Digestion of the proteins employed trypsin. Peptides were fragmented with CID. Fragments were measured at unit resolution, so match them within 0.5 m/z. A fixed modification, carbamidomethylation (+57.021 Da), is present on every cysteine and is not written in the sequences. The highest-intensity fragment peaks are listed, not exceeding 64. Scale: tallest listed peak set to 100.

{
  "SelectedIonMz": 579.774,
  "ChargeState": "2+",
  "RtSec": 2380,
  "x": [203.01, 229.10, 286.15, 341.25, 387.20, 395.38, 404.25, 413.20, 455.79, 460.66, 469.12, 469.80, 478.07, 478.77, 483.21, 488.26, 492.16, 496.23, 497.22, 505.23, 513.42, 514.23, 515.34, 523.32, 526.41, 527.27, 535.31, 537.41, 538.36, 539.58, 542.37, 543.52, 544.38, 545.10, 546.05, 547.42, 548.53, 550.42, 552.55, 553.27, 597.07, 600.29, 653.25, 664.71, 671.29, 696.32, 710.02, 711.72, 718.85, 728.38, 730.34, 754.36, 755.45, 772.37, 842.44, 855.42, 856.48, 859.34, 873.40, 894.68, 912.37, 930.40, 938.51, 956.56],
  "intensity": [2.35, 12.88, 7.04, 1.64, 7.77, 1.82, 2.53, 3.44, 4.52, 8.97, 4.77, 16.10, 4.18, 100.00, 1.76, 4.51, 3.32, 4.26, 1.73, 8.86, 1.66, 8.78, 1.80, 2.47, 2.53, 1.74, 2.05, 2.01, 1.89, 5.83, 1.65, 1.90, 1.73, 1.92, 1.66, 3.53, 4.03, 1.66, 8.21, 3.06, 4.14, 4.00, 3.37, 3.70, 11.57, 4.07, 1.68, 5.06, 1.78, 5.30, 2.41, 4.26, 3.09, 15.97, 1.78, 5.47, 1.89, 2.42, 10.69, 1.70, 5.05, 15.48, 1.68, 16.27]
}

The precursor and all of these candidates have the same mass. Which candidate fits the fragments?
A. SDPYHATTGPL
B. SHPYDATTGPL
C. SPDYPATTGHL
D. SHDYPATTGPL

SDPYHATTGPL, option A. In terms of matched b and y ions, the counts are 15 for A, 10 for B, 3 for C and 10 for D.

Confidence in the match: secure
What each peak is:
  203.01 b2
  229.10 y2
  286.15 y3
  387.20 y4
  469.80 y9-H2O^2
  478.77 y9^2
  488.26 y5
  505.23 b10-H2O^2
  514.23 b10^2
  600.29 b5
  653.25 b6-H2O
  671.29 b6
  696.32 y7
  754.36 b7-H2O
  772.37 b7
  855.42 b8-H2O
  856.48 b8-H2O iso1
  859.34 y8
  873.40 b8
  912.37 b9-H2O
  930.40 b9
  956.56 y9